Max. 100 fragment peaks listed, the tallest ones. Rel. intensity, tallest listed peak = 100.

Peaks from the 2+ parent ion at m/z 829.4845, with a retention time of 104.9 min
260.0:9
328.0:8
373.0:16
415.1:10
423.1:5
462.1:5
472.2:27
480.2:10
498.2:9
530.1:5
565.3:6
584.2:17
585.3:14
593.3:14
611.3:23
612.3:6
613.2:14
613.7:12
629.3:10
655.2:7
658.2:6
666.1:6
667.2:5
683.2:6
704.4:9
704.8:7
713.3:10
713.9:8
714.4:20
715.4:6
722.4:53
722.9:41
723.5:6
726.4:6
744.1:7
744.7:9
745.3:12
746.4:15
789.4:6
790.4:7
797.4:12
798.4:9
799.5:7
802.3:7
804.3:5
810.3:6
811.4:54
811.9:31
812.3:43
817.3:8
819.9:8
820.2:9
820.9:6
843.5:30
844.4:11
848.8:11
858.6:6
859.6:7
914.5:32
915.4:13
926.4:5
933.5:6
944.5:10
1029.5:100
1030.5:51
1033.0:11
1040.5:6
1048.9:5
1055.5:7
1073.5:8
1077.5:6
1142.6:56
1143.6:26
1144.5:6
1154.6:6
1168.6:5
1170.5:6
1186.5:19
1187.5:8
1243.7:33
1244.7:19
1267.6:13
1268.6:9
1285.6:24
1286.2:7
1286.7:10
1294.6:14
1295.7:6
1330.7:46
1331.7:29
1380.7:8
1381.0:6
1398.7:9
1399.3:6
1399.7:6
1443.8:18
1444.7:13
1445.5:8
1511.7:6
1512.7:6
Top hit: TLLSTLDAEEIVILK [99%]
Mods: none
Calculated mass: 1656.9550 Da
Precursor error: -0.3 ppm
Backbone bonds with an ion: 13 of 14
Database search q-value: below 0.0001
Order not shown by the fragments: T1-L2
Annotated peaks: {"y2": 260.0, "y4": 472.2, "y6": 714.4, "y7": 843.5, "y8": 914.5, "y9": 1029.5, "y10": 1142.6, "y11": 1243.7, "y12": 1330.7, "y13": 1443.8, "y13++": 722.4, "b4": 415.1, "b6": 629.3, "b9": 944.5, "b10": 1073.5, "b11": 1186.5, "b12": 1285.6, "b13": 1398.7, "b14": 1511.7, "b5-H2O": 498.2, "b6-H2O": 611.3, "b7-H2O": 726.4, "b8-H2O": 797.4, "b9-H2O": 926.4, "b10-H2O": 1055.5, "b11-H2O": 1168.6, "b12-H2O": 1267.6, "b13-H2O": 1380.7, "b6-H2O M+1": 612.3, "y6 M+1": 715.4, "y7 M+1": 844.4, "y8 M+1": 915.4, "y9 M+1": 1030.5, "y10 M+1": 1143.6, "b11 M+1": 1187.5, "y11 M+1": 1244.7, "b12-H2O M+1": 1268.6, "y12 M+1": 1331.7, "y13 M+1": 1444.7, "b14 M+1": 1512.7}

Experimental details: Derived from Rhizobium cf. leguminosarum. Recorded for this sample: material: whole cell lysate; treatment: sulfoquinovose. The enzyme used for digestion was trypsin. Instrument used: LTQ Orbitrap Elite. Fragmentation used: CID. MS2 resolution: low (0.5 m/z tolerance).